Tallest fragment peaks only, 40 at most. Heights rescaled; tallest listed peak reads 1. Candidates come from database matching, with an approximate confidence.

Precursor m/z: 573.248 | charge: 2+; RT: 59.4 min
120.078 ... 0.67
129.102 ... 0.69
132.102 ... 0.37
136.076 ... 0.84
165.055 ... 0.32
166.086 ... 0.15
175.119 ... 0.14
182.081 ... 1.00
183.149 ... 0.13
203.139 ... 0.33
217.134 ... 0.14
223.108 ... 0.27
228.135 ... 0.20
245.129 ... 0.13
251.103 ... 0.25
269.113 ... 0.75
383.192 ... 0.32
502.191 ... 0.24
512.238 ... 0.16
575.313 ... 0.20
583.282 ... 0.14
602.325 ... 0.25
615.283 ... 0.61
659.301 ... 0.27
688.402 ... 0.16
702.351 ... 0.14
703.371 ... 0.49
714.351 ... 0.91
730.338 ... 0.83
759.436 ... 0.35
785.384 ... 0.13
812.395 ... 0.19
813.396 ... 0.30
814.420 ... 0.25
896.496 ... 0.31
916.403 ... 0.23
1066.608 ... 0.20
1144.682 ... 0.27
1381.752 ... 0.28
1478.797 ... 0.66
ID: FPGIDEAM[Oxidation]SY
Match probability: 99%
PTMs: oxidation on M8 | Calculated monoisotopic mass: 1144.4747 Da | Bonds covered: 5 of 9 | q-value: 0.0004
Ions assigned: y1 at 182.081, Y immonium at 136.076, b7 at 730.338, y2 at 269.113, F immonium at 120.078, internal PGID at 383.192, b6 at 659.301, y2-H2O at 251.103, internal PGIDE at 512.238, a2 at 217.134, b2 at 245.129

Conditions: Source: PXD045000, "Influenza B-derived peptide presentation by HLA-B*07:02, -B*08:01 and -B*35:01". Sample organism: Homo sapiens. Sample details: strain: C1R.B*35:01; material: B-lymphoblastoid cells; genotype: transfected with HLA-B*35:01; treatment: uninfected; extract: HLA class I peptides immunopurified with W6/32 antibody; fraction: pool 4. Take into account that no protease digestion was applied to these peptides. For these measurements the instrument was Q Exactive.